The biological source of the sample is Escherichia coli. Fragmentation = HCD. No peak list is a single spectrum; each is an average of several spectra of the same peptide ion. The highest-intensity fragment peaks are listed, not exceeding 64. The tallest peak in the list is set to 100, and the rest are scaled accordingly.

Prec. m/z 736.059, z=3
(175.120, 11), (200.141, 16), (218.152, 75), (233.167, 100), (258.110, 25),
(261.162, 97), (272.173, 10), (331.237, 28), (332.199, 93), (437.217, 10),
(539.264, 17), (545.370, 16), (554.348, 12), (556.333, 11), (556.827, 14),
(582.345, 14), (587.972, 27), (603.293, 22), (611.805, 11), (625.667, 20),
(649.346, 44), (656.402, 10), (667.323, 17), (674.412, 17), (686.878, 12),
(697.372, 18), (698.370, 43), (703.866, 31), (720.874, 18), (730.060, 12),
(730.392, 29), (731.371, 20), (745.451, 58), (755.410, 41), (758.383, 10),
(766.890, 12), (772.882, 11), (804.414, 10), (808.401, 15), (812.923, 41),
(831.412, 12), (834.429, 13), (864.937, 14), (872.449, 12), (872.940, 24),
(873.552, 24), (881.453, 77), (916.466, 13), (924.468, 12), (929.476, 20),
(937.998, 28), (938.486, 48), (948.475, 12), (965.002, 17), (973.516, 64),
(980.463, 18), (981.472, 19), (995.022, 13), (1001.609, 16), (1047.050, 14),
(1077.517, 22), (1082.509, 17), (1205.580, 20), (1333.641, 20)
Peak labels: 218.15 = y2+ +AK, 331.24 = y3+ +L, 545.37 = y5+ +TL, 674.41 = y6+ +E, 745.45 = y7+ +A, 873.55 = y8+ +K, 1001.61 = y9+ +Q, 686.88 = y12++ +NEQ, 755.41 = y13++ +H, 812.92 = y14++ +D, 881.45 = y15++ +H, 938.00 = y16++ +L, 625.67 = y16+++, 973.52 = y17++ +A, 649.35 = y17+++, 1047.05 = y18++ +F, 698.37 = y18+++, 261.16 = b2+ +LF, 332.20 = b3+ +A, 582.35 = b5+ +LH, 697.37 = b6+ +D, 834.43 = b7+ +H, 948.48 = b8+ +N, 1077.52 = b9+ +E, 539.26 = b9++, 1205.58 = b10+ +Q, 603.29 = b10++, 1333.64 = b11+ +Q, 667.32 = b11++, 731.37 = b12++ +K, 766.89 = b13++ +A, 831.41 = b14++ +E, 938.49 = b16++ +TL, 995.02 = b17++ +L, 200.14 = y2-H2O+, 656.40 = y6-H2O+, 556.33 = y10-H2O++, 556.83 = y10-NH3++, 804.41 = y14-NH3++, 872.45 = y15-H2O++, 965.00 = y17-NH3++, 758.38 = b13-NH3++, 929.48 = b16-H2O++, 233.17 = a2+, 554.35 = a5+, 730.06 = parent-H2O+++, 730.39 = parent-NH3+++, 258.11 = int. EQ, 437.22 = int. ALHD, 872.94 = y15-H2O++ iso1
Best candidate: LFALHDHNEQQKAETLLAK
Match confidence: firm, 99%
Modifications: none | Explained intensity: 86% | Bond coverage: 16 of 18 | Protein: Ribosomal RNA small subunit methyltransferase I (rsmI, P67087)